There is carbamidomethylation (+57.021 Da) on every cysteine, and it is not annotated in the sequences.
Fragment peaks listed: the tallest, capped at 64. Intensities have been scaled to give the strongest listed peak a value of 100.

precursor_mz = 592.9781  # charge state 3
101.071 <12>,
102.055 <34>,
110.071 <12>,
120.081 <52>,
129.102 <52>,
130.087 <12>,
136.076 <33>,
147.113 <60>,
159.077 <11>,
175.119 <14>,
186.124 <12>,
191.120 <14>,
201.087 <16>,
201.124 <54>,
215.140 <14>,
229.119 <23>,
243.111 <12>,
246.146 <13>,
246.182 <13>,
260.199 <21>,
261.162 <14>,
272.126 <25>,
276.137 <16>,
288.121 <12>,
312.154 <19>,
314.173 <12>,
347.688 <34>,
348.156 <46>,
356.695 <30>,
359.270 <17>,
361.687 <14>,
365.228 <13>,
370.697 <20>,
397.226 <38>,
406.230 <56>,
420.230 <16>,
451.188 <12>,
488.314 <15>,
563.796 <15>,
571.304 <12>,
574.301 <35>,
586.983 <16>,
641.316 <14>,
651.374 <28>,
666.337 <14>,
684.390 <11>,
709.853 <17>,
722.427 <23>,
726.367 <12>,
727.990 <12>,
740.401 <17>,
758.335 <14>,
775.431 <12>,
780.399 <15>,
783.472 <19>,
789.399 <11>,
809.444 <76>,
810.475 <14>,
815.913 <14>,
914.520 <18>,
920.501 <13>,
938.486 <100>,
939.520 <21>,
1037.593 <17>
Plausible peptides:
1. EVHKM[+15.9949]VVESAYEVIK [99%]
Modified residues: oxidation on M5
Formula: C79H129N19O25S
Calculated mass: 1775.9128 Da
Error: -0.2 ppm
Matched intensity: 52%
Bonds covered: 11 of 14
Source protein: L-lactate dehydrogenase B chain (LDHB, P07195)
Protein's organism: Homo sapiens
Precursor neutral mass: 1775.912 Da
Order taken from the database: E1-V2, H3-M5
Ion assignments:
147.113 → y1 +K
260.199 → y2 +I
359.270 → y3 +V
488.314 → y4 +E
651.374 → y5 +Y
722.427 → y6 +A
809.444 → y7 +S
938.486 → y8 +E
229.119 → b2 +EV
641.316 → b5 +HKM[+15.9949]
370.697 → b6++ +V
420.230 → b7++ +V
563.796 → b10++ +ESA
709.853 → b12++ +YE
815.913 → b14++ +VI
129.102 → y1-H2O
130.087 → y1-NH3
312.154 → b5-H2O++
361.687 → b6-H2O++
102.055 → a1
201.124 → a2
586.983 → precursor-H2O+++
159.077 → int. SA
276.137 → int. KM[+15.9949]
288.121 → int. ESA
451.188 → int. ESAY
110.071 → imm. H
136.076 → imm. Y

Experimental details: Sample: Homo sapiens. Digestion of the proteins employed trypsin. MS2 fragmentation method: HCD.